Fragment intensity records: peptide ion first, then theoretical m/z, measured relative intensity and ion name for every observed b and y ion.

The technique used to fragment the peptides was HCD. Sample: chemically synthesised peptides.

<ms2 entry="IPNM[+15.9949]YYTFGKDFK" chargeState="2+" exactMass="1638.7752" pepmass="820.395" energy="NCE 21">
<mz_array>147.113 211.144 294.181 325.187 409.208 472.222 594.325 635.286 673.808 715.326 741.393 747.342 763.853 798.349 842.441 899.397 1005.504 1046.465 1103.487 1168.567 1231.582 1315.603 1346.609 1429.646 1493.677</mz_array>
<intensity_array>30 40 340 30 60 50 50 40 40 210 30 80 1000 60 60 30 60 20 20 60 50 20 190 60 10</intensity_array>
<annotation>"y1+" "b2+" "y2+" "b3+" "y3+" "b4+" "y5+" "b5+" "b11++" "y11++" "y6+" "b12++" "y12++" "b6+" "y7+" "b7+" "y8+" "b8+" "b9+" "y9+" "b10+" "y10+" "b11+" "y11+" "b12+"</annotation>
</ms2>

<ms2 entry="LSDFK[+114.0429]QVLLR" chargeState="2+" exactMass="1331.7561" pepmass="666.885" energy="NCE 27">
<mz_array>175.119 201.123 288.203 316.150 401.287 435.780 463.219 500.355 509.314 566.827 610.343 628.414 705.357 833.415 870.552 932.484 1017.620 1045.568 1132.647 1158.652 1219.679</mz_array>
<intensity_array>460 150 450 270 620 140 80 390 590 750 1000 950 290 110 630 250 310 220 400 200 210</intensity_array>
<annotation>"y1+" "b2+" "y2+" "b3+" "y3+" "y6++" "b4+" "y4+" "y7++" "y8++" "y9++" "y5+" "b5+" "b6+" "y6+" "b7+" "y7+" "b8+" "y8+" "b9+" "y9+"</annotation>
</ms2>

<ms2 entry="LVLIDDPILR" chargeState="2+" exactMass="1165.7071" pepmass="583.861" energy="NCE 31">
<mz_array>175.119 213.160 288.203 326.244 421.243 439.328 477.785 498.340 613.367 728.394 841.478 954.562 1053.630</mz_array>
<intensity_array>70 1000 20 360 30 20 60 760 250 800 600 900 40</intensity_array>
<annotation>"y1+" "b2+" "y2+" "b3+" "y7++" "b4+" "y8++" "y4+" "y5+" "y6+" "y7+" "y8+" "y9+"</annotation>
</ms2>

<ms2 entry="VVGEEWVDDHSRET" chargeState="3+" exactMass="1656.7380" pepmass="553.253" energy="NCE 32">
<mz_array>199.144 256.166 315.154 372.667 405.209 430.181 479.715 492.241 572.755 629.300 637.276 700.330 701.797 730.308 744.327 779.842 859.354 958.422 1144.502 1273.544</mz_array>
<intensity_array>300 30 20 50 50 60 120 160 310 270 210 20 80 1000 210 210 560 410 130 40</intensity_array>
<annotation>"b2+" "b3+" "y5++" "y6++" "y3+" "y7++" "y8++" "y4+" "y9++" "y5+" "y10++" "b6+" "y11++" "y12++" "y6+" "y13++" "y7+" "y8+" "y9+" "y10+"</annotation>
</ms2>

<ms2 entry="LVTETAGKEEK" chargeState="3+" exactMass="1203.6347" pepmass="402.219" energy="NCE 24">
<mz_array>147.113 203.103 213.160 276.155 381.703 405.198 446.225 496.748 533.293 546.283 590.314 661.352 762.399 891.442 992.490</mz_array>
<intensity_array>30 130 130 60 80 10 60 1000 20 300 80 80 270 50 10</intensity_array>
<annotation>"y1+" "y3++" "b2+" "y2+" "y7++" "y3+" "y8++" "y9++" "y4+" "y10++" "y5+" "y6+" "y7+" "y8+" "y9+"</annotation>
</ms2>

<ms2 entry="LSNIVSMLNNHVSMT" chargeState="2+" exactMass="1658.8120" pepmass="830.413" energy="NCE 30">
<mz_array>120.066 201.123 251.106 315.166 428.250 527.319 574.265 688.308 745.391 802.351 915.435 1046.476 1133.508 1232.576 1322.688 1345.660</mz_array>
<intensity_array>40 80 50 1000 420 110 160 80 40 180 180 180 640 490 40 60</intensity_array>
<annotation>"y1+" "b2+" "y2+" "b3+" "b4+" "b5+" "y5+" "y6+" "b7+" "y7+" "y8+" "y9+" "y10+" "y11+" "b12+" "y12+"</annotation>
</ms2>

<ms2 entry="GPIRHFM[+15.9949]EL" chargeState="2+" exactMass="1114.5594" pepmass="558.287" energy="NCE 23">
<mz_array>155.081 261.145 268.166 354.701 408.180 424.267 428.218 492.740 529.776 555.248 561.326 692.307 708.394 848.408 855.429 961.492 984.472</mz_array>
<intensity_array>40 40 20 40 150 120 520 1000 70 100 250 100 270 90 140 40 10</intensity_array>
<annotation>"b2+" "y2+" "b3+" "b6++" "y3+" "b4+" "b7++" "b8++" "y8++" "y4+" "b5+" "y5+" "b6+" "y6+" "b7+" "y7+" "b8+"</annotation>
</ms2>

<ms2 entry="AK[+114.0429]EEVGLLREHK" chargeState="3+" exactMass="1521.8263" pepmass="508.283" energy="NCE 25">
<mz_array>147.113 284.172 314.182 426.756 443.225 476.290 540.812 555.817 569.315 572.267 605.333 620.338 671.336 682.399 688.868 726.402 728.357 852.505</mz_array>
<intensity_array>80 60 130 50 40 80 120 10 10 30 1000 100 30 30 220 80 20 20</intensity_array>
<annotation>"y1+" "y2+" "b2+" "y7++" "b3+" "y8++" "y9++" "b9++" "y4+" "b4+" "y10++" "b10++" "b5+" "y5+" "b11++" "y11++" "b6+" "y7+"</annotation>
</ms2>

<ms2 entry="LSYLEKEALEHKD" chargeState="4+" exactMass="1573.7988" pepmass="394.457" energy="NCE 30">
<mz_array>134.045 200.103 201.123 262.140 264.624 321.166 356.685 364.187 399.199 404.547 458.902 485.254 487.912 528.241 549.775 588.811 606.313 641.325 687.849 712.362 841.405 934.488 969.500 1098.543</mz_array>
<intensity_array>30 50 110 410 10 60 60 80 460 60 130 510 70 240 410 40 1000 150 120 240 260 30 150 50</intensity_array>
<annotation>"y1+" "y3++" "b2+" "y2+" "y4++" "y5++" "y6++" "b3+" "y3+" "y10+++" "y11+++" "y8++" "y12+++" "y4+" "y9++" "b10++" "b5+" "y5+" "y11++" "y6+" "y7+" "b8+" "y8+" "y9+"</annotation>
</ms2>

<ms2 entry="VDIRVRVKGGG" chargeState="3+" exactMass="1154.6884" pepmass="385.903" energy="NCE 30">
<mz_array>133.061 190.082 215.103 318.177 336.711 370.232 414.762 471.304 483.814 512.325 528.817 540.835 672.415</mz_array>
<intensity_array>135 27 108 27 54 54 54 838 81 81 1000 54 54</intensity_array>
<annotation>"y2+" "y3+" "b2+" "y4+" "y7++" "b6++" "y8++" "y9++" "b8++" "b9++" "y10++" "b10++" "y7+"</annotation>
</ms2>

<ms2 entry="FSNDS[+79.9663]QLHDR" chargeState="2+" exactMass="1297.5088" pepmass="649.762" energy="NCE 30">
<mz_array>175.119 235.108 290.146 349.151 427.205 464.178 532.711 540.289 576.227 668.347 835.346 950.373 1009.378 1064.416 1151.448</mz_array>
<intensity_array>490 370 600 70 1000 180 630 290 610 300 210 150 140 370 100</intensity_array>
<annotation>"y1+" "b2+" "y2+" "b3+" "y3+" "b4+" "y8++" "y4+" "y9++" "y5+" "y6+" "y7+" "b8+" "y8+" "y9+"</annotation>
</ms2>

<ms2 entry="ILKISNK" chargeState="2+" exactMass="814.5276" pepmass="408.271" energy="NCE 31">
<mz_array>147.113 227.175 261.156 295.187 348.188 351.729 355.270 461.272 468.354 589.367 702.451</mz_array>
<intensity_array>140 120 120 200 580 140 100 680 70 1000 560</intensity_array>
<annotation>"y1+" "b2+" "y2+" "y5++" "y3+" "y6++" "b3+" "y4+" "b4+" "y5+" "y6+"</annotation>
</ms2>

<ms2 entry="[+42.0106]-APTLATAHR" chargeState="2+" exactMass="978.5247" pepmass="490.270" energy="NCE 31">
<mz_array>175.119 211.108 278.154 312.155 334.696 383.215 385.219 425.239 433.746 484.263 496.277 555.300 668.384 769.432 866.484</mz_array>
<intensity_array>80 40 10 60 40 110 60 100 1000 280 10 560 410 280 30</intensity_array>
<annotation>"y1+" "b2+" "y5++" "b3+" "y6++" "y3+" "y7++" "b4+" "y8++" "y4+" "b5+" "y5+" "y6+" "y7+" "y8+"</annotation>
</ms2>